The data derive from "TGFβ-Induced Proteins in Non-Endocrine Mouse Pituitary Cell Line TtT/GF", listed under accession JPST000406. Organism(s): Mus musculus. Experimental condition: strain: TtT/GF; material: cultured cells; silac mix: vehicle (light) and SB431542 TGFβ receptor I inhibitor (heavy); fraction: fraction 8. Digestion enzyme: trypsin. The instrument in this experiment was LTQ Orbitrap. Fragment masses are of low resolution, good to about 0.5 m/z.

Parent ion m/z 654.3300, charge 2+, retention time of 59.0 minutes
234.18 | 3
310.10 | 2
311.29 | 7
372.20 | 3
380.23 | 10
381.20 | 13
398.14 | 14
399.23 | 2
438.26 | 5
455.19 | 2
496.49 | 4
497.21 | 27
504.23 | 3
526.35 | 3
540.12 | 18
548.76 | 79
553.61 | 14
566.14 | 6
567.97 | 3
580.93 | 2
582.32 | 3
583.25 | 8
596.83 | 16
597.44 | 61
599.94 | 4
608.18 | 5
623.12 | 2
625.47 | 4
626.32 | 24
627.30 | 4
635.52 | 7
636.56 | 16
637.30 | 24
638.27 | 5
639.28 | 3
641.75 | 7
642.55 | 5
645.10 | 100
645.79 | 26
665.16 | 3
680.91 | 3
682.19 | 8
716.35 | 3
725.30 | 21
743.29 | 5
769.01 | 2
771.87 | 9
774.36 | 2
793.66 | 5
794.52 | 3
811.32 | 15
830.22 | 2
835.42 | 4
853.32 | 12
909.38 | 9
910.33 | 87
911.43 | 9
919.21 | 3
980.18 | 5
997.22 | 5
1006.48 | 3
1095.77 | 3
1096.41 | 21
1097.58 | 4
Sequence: NPWGQVEWTGK(+6.02) 0.99
Calculated mass: 1306.6402 Da | Error: +4.0 ppm | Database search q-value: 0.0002 | Stretches of unproven order: T9-K11
Assigned peaks: {"y3": 311.29, "b3-H2O": 380.23, "b3-NH3": 381.20, "b3": 398.14, "b3 isotope": 399.23, "b4-NH3": 438.26, "b4": 455.19, "y4": 497.21, "y9++": 548.76, "b5-NH3": 566.14, "b5": 583.25, "y10++": 597.44, "y5-H2O": 608.18, "y5": 626.32, "y5 isotope": 627.30, "precursor-H2O++": 645.10, "b6-NH3": 665.16, "b6": 682.19, "y6": 725.30, "b7": 811.32, "y7-H2O": 835.42, "y7": 853.32, "y8": 910.33, "y8 isotope": 911.43, "y9": 1096.41, "y9 isotope": 1097.58}